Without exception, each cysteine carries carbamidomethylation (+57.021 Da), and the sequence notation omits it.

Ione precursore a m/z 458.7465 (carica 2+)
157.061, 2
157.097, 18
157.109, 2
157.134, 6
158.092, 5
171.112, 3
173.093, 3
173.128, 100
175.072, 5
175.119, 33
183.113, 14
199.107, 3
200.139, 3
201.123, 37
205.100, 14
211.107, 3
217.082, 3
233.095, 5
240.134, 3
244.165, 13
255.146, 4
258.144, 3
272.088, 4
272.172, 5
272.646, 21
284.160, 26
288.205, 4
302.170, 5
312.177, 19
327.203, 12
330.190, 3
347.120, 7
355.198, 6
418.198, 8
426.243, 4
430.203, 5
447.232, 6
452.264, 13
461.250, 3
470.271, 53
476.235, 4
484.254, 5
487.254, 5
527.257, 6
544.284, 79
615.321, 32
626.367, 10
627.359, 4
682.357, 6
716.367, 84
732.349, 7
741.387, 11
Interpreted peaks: a2 = 173.128 | y7 = 716.367 | y5 = 544.284 | b2 = 201.123 | y1 = 175.119 | y6 = 615.321 | b3-H2O = 284.160 | y5^2+ = 272.646 | b2-H2O = 183.113 | y5-NH3 = 527.257 | b4-H2O = 355.198 | y4 = 447.232 | y4-NH3 = 430.203 | y1-NH3 = 158.092 | b3 = 302.170 | int. TA = 173.093 | y1-H2O = 157.109
Suggested sequence: SLTAPNGTR
Conf.: 99%
Lower-ranked matches: n/a
Precursor mass error: +1.1 ppm; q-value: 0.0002; Species: Ruegeria pomeroyi; Observed mass: 915.478 Da
Likely co-fragmented peptide: SSDGVPTPR/2 at m/z 458.23, with b2 = 175.072 | y2 = 272.172 | b4 = 347.120 | y4 = 470.271 | y6 = 626.367 | y7 = 741.387

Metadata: The study's record names Alteromonas macleodii and Ruegeria pomeroyi DSS-3. Experimental condition: strain: DSS-3; material: cells; medium: acetate. Cleaved with trypsin. Data were collected on Orbitrap Fusion.